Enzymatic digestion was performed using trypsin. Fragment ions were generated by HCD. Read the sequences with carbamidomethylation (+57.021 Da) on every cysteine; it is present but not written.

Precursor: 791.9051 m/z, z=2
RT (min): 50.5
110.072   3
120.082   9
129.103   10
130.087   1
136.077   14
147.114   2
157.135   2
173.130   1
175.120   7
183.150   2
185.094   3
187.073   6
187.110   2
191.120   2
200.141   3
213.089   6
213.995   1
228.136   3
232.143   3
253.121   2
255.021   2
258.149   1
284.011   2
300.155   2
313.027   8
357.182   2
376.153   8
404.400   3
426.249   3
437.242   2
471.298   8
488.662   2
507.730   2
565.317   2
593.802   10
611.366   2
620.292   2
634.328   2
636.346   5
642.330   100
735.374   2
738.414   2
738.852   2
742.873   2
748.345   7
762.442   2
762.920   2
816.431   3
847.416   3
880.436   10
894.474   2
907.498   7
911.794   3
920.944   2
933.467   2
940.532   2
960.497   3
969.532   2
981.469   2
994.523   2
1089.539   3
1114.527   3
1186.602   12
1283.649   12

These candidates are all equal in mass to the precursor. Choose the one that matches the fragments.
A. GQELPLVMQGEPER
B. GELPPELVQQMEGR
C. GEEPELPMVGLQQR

B.

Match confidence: 99%
Peak identities: 175.12 (y1+) | 232.14 (y2+) | 620.29 (y5+) | 748.35 (y6+) | 847.42 (y7+) | 960.50 (y8+) | 1089.54 (y9+) | 1186.60 (y10+) | 593.80 (y10++) | 1283.65 (y11+) | 642.33 (y11++) | 187.07 (b2+) | 300.16 (b3+) | 200.14 (VQ-CO internal) | 228.14 (VQ internal) | 437.24 (ELPP internal)